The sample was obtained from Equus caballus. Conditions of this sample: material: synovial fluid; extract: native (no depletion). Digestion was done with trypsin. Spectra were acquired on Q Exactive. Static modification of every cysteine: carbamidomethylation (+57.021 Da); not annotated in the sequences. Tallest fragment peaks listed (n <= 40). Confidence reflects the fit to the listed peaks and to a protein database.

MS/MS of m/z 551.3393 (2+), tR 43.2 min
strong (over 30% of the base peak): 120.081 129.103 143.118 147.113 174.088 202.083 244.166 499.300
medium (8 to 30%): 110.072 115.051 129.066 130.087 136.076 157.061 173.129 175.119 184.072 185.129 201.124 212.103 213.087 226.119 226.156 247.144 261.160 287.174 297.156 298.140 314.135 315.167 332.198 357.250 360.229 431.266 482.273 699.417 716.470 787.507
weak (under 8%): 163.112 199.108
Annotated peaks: Imm-F 120.081, y1-H2O 129.103, y1-NH3 130.087, y1 147.113, int SL-CO 173.129, a2 174.088, b2-H2O 184.072, int LA 185.129, int SL 201.124, b2 202.083, y2-H2O 226.156, y2 244.166, int FV 247.144, int LF 261.160, a3 287.174, b3-H2O 297.156, b3-NH3 298.140, b3 315.167, int ALF 332.198, y3 357.250, int LFV 360.229, int ALFV 431.266, y6 716.470, y7 787.507
Peptide candidates:
1. NSLALFVLPK (almost certain, 99%)
Formula: C53H88N12O13
Calculated monoisotopic mass: 1100.6594 Da
Protein: Thyroxine-binding globulin (SERPINA7, F6ZRF6)
Measured neutral mass: 1100.664 Da
Stretches of unproven order: N1-S2, L5-V7